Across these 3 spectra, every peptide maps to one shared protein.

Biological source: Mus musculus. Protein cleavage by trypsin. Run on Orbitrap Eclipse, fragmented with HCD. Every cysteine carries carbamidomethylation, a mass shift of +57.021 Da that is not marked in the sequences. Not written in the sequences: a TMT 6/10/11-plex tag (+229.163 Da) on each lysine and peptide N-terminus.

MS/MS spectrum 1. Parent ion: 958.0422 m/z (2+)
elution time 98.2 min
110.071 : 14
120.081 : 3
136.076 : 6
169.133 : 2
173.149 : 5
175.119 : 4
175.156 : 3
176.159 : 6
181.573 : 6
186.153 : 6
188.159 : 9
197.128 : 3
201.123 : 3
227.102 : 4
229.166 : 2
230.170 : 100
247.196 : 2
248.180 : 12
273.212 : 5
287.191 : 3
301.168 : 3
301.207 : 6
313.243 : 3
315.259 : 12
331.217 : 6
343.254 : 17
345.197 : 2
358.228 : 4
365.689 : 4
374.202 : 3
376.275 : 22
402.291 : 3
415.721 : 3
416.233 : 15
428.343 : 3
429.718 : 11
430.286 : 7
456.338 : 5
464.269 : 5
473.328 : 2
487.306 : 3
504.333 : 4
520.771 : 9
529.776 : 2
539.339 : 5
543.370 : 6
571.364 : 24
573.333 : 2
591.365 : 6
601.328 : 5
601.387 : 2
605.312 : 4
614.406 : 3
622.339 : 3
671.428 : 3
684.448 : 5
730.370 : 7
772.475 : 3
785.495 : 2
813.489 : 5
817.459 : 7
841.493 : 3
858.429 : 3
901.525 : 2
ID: LIDLESPTPESQK (99%)
Fragment assignments: 376.275 (y1) | 504.333 (y2) | 591.365 (y3) | 817.459 (y5) | 730.370 (y11++) | 343.254 (b1) | 456.338 (b2) | 571.364 (b3) | 684.448 (b4) | 813.489 (b5) | 487.306 (y2-NH3) | 315.259 (a1) | 428.343 (a2) | 543.370 (a3) | 785.495 (a5) | 230.170 (cleaved tag)

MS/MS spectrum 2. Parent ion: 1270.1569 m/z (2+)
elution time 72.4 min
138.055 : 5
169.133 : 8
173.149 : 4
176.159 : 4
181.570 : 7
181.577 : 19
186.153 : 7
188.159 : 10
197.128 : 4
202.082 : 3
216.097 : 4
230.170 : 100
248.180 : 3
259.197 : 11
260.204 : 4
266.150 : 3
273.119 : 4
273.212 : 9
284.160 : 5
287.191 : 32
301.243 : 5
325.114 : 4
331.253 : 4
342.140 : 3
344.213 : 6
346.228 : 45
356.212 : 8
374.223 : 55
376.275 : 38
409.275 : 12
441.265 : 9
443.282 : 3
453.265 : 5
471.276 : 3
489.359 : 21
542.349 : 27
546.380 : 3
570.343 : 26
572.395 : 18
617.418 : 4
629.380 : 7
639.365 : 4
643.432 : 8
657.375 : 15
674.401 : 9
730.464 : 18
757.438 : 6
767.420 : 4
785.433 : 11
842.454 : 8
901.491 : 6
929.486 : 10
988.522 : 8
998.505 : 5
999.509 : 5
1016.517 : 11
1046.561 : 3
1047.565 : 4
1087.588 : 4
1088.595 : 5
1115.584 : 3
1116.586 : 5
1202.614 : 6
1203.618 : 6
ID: GSPVSQGSSVSLNSNDSAM[+15.9949]LK (99%)
Fragment assignments: 376.275 (y1) | 489.359 (y2) | 287.191 (b1) | 374.223 (b2) | 471.276 (b3) | 570.343 (b4) | 657.375 (b5) | 785.433 (b6) | 842.454 (b7) | 929.486 (b8) | 1016.517 (b9) | 1115.584 (b10) | 1202.614 (b11) | 572.395 (y3-CH4SO) | 643.432 (y4-CH4SO) | 730.464 (y5-CH4SO) | 1046.561 (y8-CH4SO) | 356.212 (b2-H2O) | 453.265 (b3-H2O) | 639.365 (b5-H2O) | 767.420 (b6-H2O) | 998.505 (b9-H2O) | 259.197 (a1) | 346.228 (a2) | 443.282 (a3) | 542.349 (a4) | 629.380 (a5) | 757.438 (a6) | 901.491 (a8) | 988.522 (a9) | 1087.588 (a10) | 169.133 (internal PV-CO) | 197.128 (internal PV) | 202.082 (internal NS) | 216.097 (internal SQ) | 266.150 (internal SPV-H2O) | 273.119 (internal SQG) | 284.160 (internal SPV) | 230.170 (cleaved tag) | 999.509 (b9-H2O isotope) | 1047.565 (y8-CH4SO isotope) | 1088.595 (a10 isotope) | 1203.618 (b11 isotope)

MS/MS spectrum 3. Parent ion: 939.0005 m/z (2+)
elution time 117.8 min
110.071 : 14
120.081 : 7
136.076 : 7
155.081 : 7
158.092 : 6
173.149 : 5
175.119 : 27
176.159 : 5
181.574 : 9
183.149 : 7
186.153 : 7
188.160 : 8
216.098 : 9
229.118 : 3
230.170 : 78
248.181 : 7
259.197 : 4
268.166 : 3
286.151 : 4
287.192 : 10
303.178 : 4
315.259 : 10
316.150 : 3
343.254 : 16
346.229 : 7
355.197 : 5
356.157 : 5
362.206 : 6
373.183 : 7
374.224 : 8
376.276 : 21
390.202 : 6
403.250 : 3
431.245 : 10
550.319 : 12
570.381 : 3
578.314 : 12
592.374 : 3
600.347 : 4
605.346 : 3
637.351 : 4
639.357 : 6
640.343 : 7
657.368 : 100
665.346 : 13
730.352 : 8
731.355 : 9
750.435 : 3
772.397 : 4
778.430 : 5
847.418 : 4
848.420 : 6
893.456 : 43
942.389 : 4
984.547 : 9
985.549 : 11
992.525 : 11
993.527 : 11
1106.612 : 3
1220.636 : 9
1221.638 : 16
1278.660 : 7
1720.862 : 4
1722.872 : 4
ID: GSGFSLDVIDGPISQR (99%)
Fragment assignments: 175.119 (y1) | 303.178 (y2) | 600.347 (y5) | 657.368 (y6) | 772.397 (y7) | 984.547 (y9) | 287.192 (b1) | 374.224 (b2) | 431.245 (b3) | 578.314 (b4) | 665.346 (b5) | 778.430 (b6) | 893.456 (b7) | 992.525 (b8) | 1220.636 (b10) | 158.092 (y1-NH3) | 286.151 (y2-NH3) | 373.183 (y3-NH3) | 639.357 (y6-H2O) | 640.343 (y6-NH3) | 259.197 (a1) | 346.229 (a2) | 403.250 (a3) | 550.319 (a4) | 637.351 (a5) | 750.435 (a6) | 155.081 (internal GP) | 216.098 (internal SQ) | 229.118 (internal LD) | 268.166 (internal GPI) | 316.150 (internal SLD) | 355.197 (internal GPIS) | 120.081 (imm(F)) | 230.170 (cleaved tag) | 985.549 (y9 isotope) | 993.527 (b8 isotope)

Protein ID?
Signal-induced proliferation-associated 1-like protein 1 (Sipa1l1, Q8C0T5).